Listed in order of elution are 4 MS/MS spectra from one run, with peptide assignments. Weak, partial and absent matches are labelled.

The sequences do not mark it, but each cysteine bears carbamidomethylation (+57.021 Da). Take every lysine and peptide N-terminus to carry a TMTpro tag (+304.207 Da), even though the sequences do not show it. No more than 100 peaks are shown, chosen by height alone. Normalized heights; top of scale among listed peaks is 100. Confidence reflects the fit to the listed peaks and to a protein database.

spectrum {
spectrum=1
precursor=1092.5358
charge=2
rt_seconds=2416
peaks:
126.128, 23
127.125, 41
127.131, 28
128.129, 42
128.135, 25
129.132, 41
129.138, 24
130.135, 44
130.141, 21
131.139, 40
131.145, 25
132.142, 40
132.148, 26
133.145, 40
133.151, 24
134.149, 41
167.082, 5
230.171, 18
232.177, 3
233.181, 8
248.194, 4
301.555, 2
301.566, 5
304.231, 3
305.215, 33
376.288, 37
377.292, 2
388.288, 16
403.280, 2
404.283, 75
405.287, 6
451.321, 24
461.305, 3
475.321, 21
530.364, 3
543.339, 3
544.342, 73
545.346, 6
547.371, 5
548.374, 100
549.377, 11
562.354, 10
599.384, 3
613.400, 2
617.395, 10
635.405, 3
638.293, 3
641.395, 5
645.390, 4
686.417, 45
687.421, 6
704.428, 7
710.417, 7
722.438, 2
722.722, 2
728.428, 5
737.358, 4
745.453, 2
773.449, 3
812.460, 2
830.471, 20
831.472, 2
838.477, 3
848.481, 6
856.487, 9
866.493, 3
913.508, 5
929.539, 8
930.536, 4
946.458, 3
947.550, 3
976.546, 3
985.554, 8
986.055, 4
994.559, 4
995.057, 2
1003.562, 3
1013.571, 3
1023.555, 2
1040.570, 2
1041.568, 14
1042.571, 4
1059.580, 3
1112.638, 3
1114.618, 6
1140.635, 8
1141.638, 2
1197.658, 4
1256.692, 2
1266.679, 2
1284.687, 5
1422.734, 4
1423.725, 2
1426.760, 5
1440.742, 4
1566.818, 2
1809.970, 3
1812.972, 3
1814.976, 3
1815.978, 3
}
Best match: VAS(ph)PSQGQVGSSS(ph)PK - possible, 40%; else VAS(ph)PSQGQVGSS(ph)SPK - unlikely, 30%; else VAS(ph)PSQGQVGS(ph)SSPK - unlikely, 25%
Too few site-determining ions to place the modification firmly.
Taxon: Mus musculus
Ions assigned, taking the likeliest candidate: 451.32 -> y1; 548.37 -> y2; 946.46 -> y6; 404.28 -> b1; 475.32 -> b2; 530.36 -> y2-H2O; 617.40 -> y3-H3PO4; 704.43 -> y4-H3PO4; 848.48 -> y6-H3PO4; 947.55 -> y7-H3PO4; 544.34 -> b3-H3PO4; 641.40 -> b4-H3PO4; 728.43 -> b5-H3PO4; 856.49 -> b6-H3PO4; 913.51 -> b7-H3PO4; 1041.57 -> b8-H3PO4; 1140.64 -> b9-H3PO4; 1197.66 -> b10-H3PO4; 1284.69 -> b11-H3PO4; 376.29 -> a1; 305.22 -> intact tag; 126.13 -> tag reporter; 127.13 -> tag reporter; 127.13 -> tag reporter; 128.13 -> tag reporter; 128.14 -> tag reporter; 129.13 -> tag reporter; 129.14 -> tag reporter; 130.14 -> tag reporter; 130.14 -> tag reporter; 131.14 -> tag reporter; 131.15 -> tag reporter; 132.14 -> tag reporter; 132.15 -> tag reporter; 133.15 -> tag reporter; 133.15 -> tag reporter; 134.15 -> tag reporter; 377.29 -> a1 isotope; 405.29 -> b1 isotope; 545.35 -> b3-H3PO4 isotope; 549.38 -> y2 isotope; 1042.57 -> b8-H3PO4 isotope; 1141.64 -> b9-H3PO4 isotope

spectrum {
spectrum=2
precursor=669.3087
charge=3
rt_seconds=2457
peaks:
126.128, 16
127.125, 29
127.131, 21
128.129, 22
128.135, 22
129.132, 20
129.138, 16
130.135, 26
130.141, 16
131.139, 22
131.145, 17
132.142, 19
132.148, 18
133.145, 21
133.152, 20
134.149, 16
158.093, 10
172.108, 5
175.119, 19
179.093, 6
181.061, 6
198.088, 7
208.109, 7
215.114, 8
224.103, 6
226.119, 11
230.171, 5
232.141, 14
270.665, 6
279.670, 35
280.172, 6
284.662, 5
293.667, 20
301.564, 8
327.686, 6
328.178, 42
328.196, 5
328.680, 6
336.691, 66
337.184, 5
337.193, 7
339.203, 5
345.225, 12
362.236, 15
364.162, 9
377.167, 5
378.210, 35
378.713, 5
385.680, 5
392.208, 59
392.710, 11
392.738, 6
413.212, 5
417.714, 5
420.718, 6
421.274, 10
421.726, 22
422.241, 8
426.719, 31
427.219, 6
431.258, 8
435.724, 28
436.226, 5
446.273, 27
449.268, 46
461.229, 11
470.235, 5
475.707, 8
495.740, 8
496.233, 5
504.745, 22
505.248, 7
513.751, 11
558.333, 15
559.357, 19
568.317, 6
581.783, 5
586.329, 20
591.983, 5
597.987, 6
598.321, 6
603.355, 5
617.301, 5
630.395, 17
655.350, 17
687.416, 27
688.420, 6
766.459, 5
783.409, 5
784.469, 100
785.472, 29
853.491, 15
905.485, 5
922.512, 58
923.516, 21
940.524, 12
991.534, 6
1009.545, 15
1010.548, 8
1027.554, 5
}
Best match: GSHS(ph)QSSS(ph)PGALTLGR - likely, 65%; else GSHS(ph)QSS(ph)SPGALTLGR - unlikely, 20%; else GSHS(ph)QS(ph)SSPGALTLGR - unlikely, 15%
Too few site-determining ions to place the modification firmly.
Taxon: Mus musculus
Ions assigned, taking the likeliest candidate: 175.12 -> y1; 232.14 -> y2; 345.23 -> y3; 446.27 -> y4; 559.36 -> y5; 630.40 -> y6; 687.42 -> y7; 784.47 -> y8; 392.74 -> y8^2+; 362.24 -> b1; 449.27 -> b2; 586.33 -> b3; 293.67 -> b3^2+; 377.17 -> b4^2+; 158.09 -> y1-NH3; 215.11 -> y2-NH3; 328.20 -> y3-NH3; 766.46 -> y8-H2O; 853.49 -> y9-H3PO4; 940.52 -> y10-H3PO4; 1027.55 -> y11-H3PO4; 431.26 -> b2-H2O; 568.32 -> b3-H2O; 284.66 -> b3-H2O^2+; 655.35 -> b4-H3PO4; 328.18 -> b4-H3PO4^2+; 783.41 -> b5-H3PO4; 392.21 -> b5-H3PO4^2+; 435.72 -> b6-H3PO4^2+; 475.71 -> b6-H2O^2+; 421.27 -> a2; 558.33 -> a3; 226.12 -> PGA internal; 339.20 -> PGAL internal; 126.13 -> tag reporter; 127.13 -> tag reporter; 127.13 -> tag reporter; 128.13 -> tag reporter; 128.14 -> tag reporter; 129.13 -> tag reporter; 129.14 -> tag reporter; 130.14 -> tag reporter; 130.14 -> tag reporter; 131.14 -> tag reporter; 131.15 -> tag reporter; 132.14 -> tag reporter; 132.15 -> tag reporter; 133.15 -> tag reporter; 133.15 -> tag reporter; 134.15 -> tag reporter; 328.68 -> b4-H3PO4^2+ isotope; 392.71 -> b5-H3PO4^2+ isotope; 436.23 -> b6-H3PO4^2+ isotope; 688.42 -> y7 isotope; 785.47 -> y8 isotope

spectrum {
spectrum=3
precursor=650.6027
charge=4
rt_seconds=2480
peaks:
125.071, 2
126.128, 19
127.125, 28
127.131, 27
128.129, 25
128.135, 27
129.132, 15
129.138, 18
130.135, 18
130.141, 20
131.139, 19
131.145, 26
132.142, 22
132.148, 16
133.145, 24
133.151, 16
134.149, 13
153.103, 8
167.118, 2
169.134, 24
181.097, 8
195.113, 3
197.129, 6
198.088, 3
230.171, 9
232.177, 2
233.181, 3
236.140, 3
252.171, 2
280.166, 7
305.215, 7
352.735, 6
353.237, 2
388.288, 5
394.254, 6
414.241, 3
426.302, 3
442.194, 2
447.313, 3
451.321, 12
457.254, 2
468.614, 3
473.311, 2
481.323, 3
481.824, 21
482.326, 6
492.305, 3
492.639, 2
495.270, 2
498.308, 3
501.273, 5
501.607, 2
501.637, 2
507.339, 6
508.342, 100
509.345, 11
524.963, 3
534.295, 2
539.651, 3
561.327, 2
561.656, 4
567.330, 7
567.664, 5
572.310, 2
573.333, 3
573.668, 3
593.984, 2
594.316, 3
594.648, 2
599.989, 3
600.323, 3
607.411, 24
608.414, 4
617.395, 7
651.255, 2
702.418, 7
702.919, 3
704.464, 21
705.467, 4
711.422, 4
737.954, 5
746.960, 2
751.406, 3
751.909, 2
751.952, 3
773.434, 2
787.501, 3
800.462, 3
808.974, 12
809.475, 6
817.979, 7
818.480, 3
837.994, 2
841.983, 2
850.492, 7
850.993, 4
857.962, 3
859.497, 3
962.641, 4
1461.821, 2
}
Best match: KRS(ph)PTENVNT(ph)PVGK - confident, 99%
Calculated monoisotopic mass: 2598.3754 Da
Mass error: +2.4 ppm
Taxon: Mus musculus
Ions assigned: 451.32 -> y1; 508.34 -> y2; 607.41 -> y3; 704.46 -> y4; 352.74 -> y4^2+; 447.31 -> b2^2+; 751.41 -> b7^2+; 501.27 -> b7^3+; 534.30 -> b8^3+; 857.96 -> b9^2+; 572.31 -> b9^3+; 787.50 -> y5-H3PO4; 394.25 -> y5-H3PO4^2+; 962.64 -> b3-H3PO4; 481.82 -> b3-H3PO4^2+; 702.42 -> b7-H3PO4^2+; 751.95 -> b8-H3PO4^2+; 808.97 -> b9-H3PO4^2+; 169.13 -> PV-CO internal; 197.13 -> PV internal; 442.19 -> PTEN internal; 305.22 -> intact tag; 126.13 -> tag reporter; 127.13 -> tag reporter; 127.13 -> tag reporter; 128.13 -> tag reporter; 128.14 -> tag reporter; 129.13 -> tag reporter; 129.14 -> tag reporter; 130.14 -> tag reporter; 130.14 -> tag reporter; 131.14 -> tag reporter; 131.15 -> tag reporter; 132.14 -> tag reporter; 132.15 -> tag reporter; 133.15 -> tag reporter; 133.15 -> tag reporter; 134.15 -> tag reporter; 353.24 -> y4^2+ isotope; 482.33 -> b3-H3PO4^2+ isotope; 501.61 -> b7^3+ isotope; 509.35 -> y2 isotope; 608.41 -> y3 isotope; 702.92 -> b7-H3PO4^2+ isotope; 705.47 -> y4 isotope; 751.91 -> b7^2+ isotope; 809.48 -> b9-H3PO4^2+ isotope

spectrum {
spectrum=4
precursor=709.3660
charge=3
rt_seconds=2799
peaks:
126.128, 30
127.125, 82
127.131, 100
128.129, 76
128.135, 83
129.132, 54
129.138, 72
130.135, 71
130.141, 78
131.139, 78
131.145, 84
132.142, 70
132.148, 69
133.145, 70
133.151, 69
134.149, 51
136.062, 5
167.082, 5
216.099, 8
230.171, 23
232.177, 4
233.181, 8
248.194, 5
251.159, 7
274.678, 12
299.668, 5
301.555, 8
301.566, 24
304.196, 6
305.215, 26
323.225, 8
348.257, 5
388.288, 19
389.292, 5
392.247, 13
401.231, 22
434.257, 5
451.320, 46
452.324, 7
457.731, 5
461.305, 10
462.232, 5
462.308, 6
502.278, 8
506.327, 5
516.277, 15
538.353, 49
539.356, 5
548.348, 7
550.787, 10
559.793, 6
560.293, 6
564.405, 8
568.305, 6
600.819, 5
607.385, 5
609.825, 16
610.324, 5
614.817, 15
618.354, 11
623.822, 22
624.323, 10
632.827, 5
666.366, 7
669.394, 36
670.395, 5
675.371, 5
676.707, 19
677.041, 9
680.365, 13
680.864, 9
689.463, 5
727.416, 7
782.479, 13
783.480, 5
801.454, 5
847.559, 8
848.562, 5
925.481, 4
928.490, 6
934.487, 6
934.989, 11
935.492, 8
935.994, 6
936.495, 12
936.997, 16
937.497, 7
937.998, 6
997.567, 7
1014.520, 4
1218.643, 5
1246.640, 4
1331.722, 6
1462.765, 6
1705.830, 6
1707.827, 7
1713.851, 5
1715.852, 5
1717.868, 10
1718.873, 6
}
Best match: SRSPS(ph)TESQLMSK - confident, 98%
Calculated monoisotopic mass: 2125.0736 Da
Mass error: +1.2 ppm
Taxon: Mus musculus
Ions assigned: 451.32 -> y1; 538.35 -> y2; 669.39 -> y3; 782.48 -> y4; 997.57 -> y6; 392.25 -> b1; 548.35 -> b2; 274.68 -> b2^2+; 618.35 -> b3-NH3; 801.45 -> b5-H3PO4; 401.23 -> b5-H3PO4^2+; 516.28 -> b7-H3PO4^2+; 559.79 -> b8-H3PO4^2+; 1246.64 -> b9-H3PO4; 623.82 -> b9-H3PO4^2+; 680.37 -> b10-H3PO4^2+; 607.39 -> a3; 676.71 -> parent-H3PO4^3+; 305.22 -> intact tag; 126.13 -> tag reporter; 127.13 -> tag reporter; 127.13 -> tag reporter; 128.13 -> tag reporter; 128.14 -> tag reporter; 129.13 -> tag reporter; 129.14 -> tag reporter; 130.14 -> tag reporter; 130.14 -> tag reporter; 131.14 -> tag reporter; 131.15 -> tag reporter; 132.14 -> tag reporter; 132.15 -> tag reporter; 133.15 -> tag reporter; 133.15 -> tag reporter; 134.15 -> tag reporter; 452.32 -> y1 isotope; 539.36 -> y2 isotope; 560.29 -> b8-H3PO4^2+ isotope; 624.32 -> b9-H3PO4^2+ isotope; 670.40 -> y3 isotope; 677.04 -> parent-H3PO4^3+ isotope; 680.86 -> b10-H3PO4^2+ isotope; 783.48 -> y4 isotope

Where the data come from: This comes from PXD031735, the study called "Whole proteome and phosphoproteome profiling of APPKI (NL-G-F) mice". The sample is from Mus musculus. Brain proteome and phosphoproteome of APP knock-in (NL-G-F) mice were profiled with TMT labelling and compared with wild type controls to understand molecular changes in amyloid pathology. Recorded for this sample: material: brain. Digest: trypsin. The mass spectrometer used was Q Exactive HF, with HCD as the fragmentation method.